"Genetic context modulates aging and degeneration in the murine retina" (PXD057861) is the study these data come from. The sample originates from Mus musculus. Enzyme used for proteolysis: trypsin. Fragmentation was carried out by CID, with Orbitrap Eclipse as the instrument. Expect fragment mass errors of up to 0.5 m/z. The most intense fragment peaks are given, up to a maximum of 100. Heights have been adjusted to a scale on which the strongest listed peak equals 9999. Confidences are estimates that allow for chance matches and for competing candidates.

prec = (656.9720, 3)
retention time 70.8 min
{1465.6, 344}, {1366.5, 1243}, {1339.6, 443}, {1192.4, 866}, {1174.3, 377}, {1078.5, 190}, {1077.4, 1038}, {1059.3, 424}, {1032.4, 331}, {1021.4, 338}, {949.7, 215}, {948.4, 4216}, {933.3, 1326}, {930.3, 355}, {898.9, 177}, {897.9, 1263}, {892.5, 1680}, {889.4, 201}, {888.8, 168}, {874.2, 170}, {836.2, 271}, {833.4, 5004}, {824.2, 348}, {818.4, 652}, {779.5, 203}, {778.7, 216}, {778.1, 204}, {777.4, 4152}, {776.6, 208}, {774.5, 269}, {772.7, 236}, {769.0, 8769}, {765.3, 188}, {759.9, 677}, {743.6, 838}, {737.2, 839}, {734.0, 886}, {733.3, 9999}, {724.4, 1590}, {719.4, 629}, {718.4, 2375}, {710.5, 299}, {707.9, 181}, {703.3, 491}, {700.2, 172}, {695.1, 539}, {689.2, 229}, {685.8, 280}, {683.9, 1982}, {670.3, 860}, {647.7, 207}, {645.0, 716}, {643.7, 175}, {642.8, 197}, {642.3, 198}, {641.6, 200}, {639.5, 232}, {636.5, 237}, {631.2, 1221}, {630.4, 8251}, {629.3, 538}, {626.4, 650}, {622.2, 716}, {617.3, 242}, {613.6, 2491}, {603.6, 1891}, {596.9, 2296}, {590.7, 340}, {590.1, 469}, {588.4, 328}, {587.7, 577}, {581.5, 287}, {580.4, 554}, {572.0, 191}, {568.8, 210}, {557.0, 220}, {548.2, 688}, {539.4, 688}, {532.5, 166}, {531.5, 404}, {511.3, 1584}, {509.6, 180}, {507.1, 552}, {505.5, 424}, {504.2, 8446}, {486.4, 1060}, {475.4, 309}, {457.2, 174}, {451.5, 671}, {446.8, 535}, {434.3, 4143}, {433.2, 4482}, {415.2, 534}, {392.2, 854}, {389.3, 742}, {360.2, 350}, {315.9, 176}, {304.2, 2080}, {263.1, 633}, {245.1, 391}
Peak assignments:
y2 +ER	304.2
y3 +E	433.2
y4 +A	504.2
y6 +DV	718.4
y8 +DD	948.4
y9 +E	1077.4
y9^2	539.4
y10 +D	1192.4
y10^2	596.9
y11 +F	1339.6
y11^2	670.3
b3 +(tmtpro)-EPV	630.4
b4 +F	777.4
b5 +D	892.5
b6^2 +E	511.3
b7^2 +D	568.8
b8^2 +D	626.4
b9 +D	1366.5
b9^2	683.9
b10 +V	1465.6
b10^2	733.3
b11^2 +A	769.0
b13^2 +EE	897.9
b8-H2O^2	617.3
b10-H2O^2	724.4
y7 or b12^2	833.4
b3+i	631.2
y6+i	719.4
y9+i	1078.5
Ranking:
1. (tmtpro)-EPVFDEDDDVAEER | 99%
Chemical formula: C77[13C]7H126N18[15N]2O34; Theoretical neutral mass: 1967.8921 Da; Mass error: +1.1 ppm; Cleavages seen: 11 of 13; Species: Mus musculus